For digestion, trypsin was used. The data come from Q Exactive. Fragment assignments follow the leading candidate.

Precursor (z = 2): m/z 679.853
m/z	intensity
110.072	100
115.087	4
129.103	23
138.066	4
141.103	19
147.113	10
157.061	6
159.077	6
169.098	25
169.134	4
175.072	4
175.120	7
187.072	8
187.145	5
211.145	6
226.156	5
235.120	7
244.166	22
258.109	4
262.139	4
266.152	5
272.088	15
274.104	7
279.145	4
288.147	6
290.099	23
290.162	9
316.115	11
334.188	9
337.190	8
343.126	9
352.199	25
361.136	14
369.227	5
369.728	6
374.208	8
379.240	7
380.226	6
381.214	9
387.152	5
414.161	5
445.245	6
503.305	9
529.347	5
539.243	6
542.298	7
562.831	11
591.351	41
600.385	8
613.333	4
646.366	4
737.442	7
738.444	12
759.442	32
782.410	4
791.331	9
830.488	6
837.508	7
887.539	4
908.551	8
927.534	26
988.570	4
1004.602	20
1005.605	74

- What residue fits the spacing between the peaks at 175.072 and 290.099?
  Delta = 115.027; match: aspartate (D) (residue mass 115.027).

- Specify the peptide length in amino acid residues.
  It contains 14 residues.

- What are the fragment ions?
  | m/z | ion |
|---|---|
| 147.113 | y1 |
| 381.214 | y3 |
| 591.351 | y5 |
| 759.442 | y7 |
| 380.226 | y7++ |
| 927.534 | y9 |
| 175.072 | b2 |
| 290.099 | b3 |
| 361.136 | b4 |
| 129.103 | y1-H2O |
| 157.061 | b2-H2O |
| 272.088 | b3-H2O |
| 343.126 | b4-H2O |
| 414.161 | b5-H2O |
| 258.109 | DAA internal |
| 266.152 | PAP internal |
| 274.104 | SDA internal |
| 337.190 | APAP internal |
| 374.208 | PLY internal |
| 445.245 | APLY internal |
| 542.298 | PAPLY internal |
| 613.333 | PAPLYA internal |

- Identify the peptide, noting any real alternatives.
  SSDAAPAPAPLYAK (prob. 99%)